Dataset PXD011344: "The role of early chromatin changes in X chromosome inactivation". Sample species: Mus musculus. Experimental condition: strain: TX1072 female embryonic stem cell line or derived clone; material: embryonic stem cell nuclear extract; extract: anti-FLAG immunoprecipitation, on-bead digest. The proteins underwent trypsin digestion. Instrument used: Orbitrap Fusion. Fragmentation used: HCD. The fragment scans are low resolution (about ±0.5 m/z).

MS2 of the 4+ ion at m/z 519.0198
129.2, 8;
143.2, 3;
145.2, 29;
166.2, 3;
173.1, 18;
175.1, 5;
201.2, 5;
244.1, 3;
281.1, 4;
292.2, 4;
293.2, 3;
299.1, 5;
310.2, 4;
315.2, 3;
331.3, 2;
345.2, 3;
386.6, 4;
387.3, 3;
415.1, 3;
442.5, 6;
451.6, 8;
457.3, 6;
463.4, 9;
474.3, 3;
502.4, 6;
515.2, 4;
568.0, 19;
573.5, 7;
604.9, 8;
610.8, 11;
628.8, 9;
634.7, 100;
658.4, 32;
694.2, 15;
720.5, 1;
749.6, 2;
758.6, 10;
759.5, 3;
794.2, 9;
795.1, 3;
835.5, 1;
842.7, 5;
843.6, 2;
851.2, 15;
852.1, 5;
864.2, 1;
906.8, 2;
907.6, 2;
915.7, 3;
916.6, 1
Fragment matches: 175.1 y1 +R, 331.3 y2 +R, 166.2 y2++, 451.6 y7++, 573.5 y9++ +ED, 694.2 y11++ +KI, 463.4 y11+++, 758.6 y12++ +E, 794.2 y13++ +A, 851.2 y14++ +N, 568.0 y14+++, 915.7 y15++ +E, 610.8 y15+++, 634.7 y16+++ +A, 658.4 y17+++ +A, 173.1 b2 +TA, 244.1 b3 +A, 604.9 y15-H2O+++, 145.2 a2, 345.2 a4
Putative IDs:
#1 TAAENAEKIEDELKAERR - very strong
Modified residues: none
Chemical formula: C85H145N27O33
Cleavages seen: 11 of 17
Protein match: Leucine-rich repeat flightless-interacting protein 2 (Lrrfip2, Q91WK0)